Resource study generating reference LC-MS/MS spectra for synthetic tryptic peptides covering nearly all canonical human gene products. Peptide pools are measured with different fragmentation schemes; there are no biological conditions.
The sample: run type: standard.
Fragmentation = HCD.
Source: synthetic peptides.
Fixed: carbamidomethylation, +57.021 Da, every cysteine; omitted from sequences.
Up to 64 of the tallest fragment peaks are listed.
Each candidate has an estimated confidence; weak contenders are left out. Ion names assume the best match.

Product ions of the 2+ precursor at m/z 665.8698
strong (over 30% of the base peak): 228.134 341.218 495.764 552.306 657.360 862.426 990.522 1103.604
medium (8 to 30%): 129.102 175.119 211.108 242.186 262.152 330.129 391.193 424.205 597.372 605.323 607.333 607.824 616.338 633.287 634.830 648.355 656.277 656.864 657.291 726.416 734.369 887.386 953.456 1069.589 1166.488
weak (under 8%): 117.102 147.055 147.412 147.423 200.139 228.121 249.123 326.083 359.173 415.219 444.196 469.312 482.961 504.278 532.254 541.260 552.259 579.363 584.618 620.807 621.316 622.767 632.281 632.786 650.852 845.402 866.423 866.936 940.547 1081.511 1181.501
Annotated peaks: 175.119 (y1), 262.152 (y2), 391.193 (y3), 504.278 (y4), 605.323 (y5), 734.369 (y6), 862.426 (y7), 990.522 (y8), 495.764 (y8++), 1103.604 (y9), 552.306 (y9++), 616.338 (y10++), 228.134 (b2), 341.218 (b3), 469.312 (b4), 597.372 (b5), 726.416 (b6), 940.547 (b8), 1069.589 (b9), 359.173 (y6-NH3++), 845.402 (y7-NH3), 607.333 (y10-H2O++), 607.824 (y10-NH3++), 211.108 (b2-NH3), 579.363 (b5-H2O), 200.139 (a2), 656.864 (precursor-H2O++), 657.360 (precursor-NH3++), 242.186 (IK internal)
Proposed sequence: VQIKQETIESR (almost certain, 99%)
Chemical formula: C56H99N17O20
Share of listed intensity explained: 72%
Measured neutral mass: 1329.725 Da
Stretches of unproven order: none